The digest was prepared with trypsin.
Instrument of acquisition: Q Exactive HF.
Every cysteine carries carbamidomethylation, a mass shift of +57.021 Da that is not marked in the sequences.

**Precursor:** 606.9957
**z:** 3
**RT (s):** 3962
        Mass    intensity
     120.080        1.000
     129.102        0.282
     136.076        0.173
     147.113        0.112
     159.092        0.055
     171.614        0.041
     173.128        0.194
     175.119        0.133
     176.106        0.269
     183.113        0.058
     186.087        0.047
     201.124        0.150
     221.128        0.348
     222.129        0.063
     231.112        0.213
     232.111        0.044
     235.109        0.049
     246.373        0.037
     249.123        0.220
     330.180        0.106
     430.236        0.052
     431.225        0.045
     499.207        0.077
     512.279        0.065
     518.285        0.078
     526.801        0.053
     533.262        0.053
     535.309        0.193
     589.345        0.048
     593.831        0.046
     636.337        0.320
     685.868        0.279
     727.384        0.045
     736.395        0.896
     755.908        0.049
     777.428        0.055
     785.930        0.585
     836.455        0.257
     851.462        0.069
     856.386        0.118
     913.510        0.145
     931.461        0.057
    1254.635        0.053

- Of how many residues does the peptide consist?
  The peptide is 17 residues long.

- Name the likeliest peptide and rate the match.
  FTVTVSDRPGGIAELTR
Est. probability: 99%

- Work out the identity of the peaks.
  y1 = 175.119; y9 = 913.510; y10++ = 535.309; y12++ = 636.337; y13++ = 685.868; y14++ = 736.395; y15++ = 785.930; y16++ = 836.455; b2 = 249.123; y12-NH3 = 1254.635; y14-H2O++ = 727.384; b2-H2O = 231.112; b3-H2O = 330.180; b4-H2O = 431.225; a2 = 221.128; internal TV-CO = 173.128; internal TV-H2O = 183.113; internal TV = 201.124; imm F = 120.080

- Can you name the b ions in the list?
  b2.

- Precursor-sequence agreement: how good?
  Taking 606.9951 as the calculated m/z, the error equals +0.9 ppm.

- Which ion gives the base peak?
  The peak at m/z 120.080 is imm F: the immonium ion of phenylalanine.

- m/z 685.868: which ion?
  The signal at m/z 685.868 corresponds to y13++, namely the last 13 residues (VSDRPGGIAELTR), charge 2+.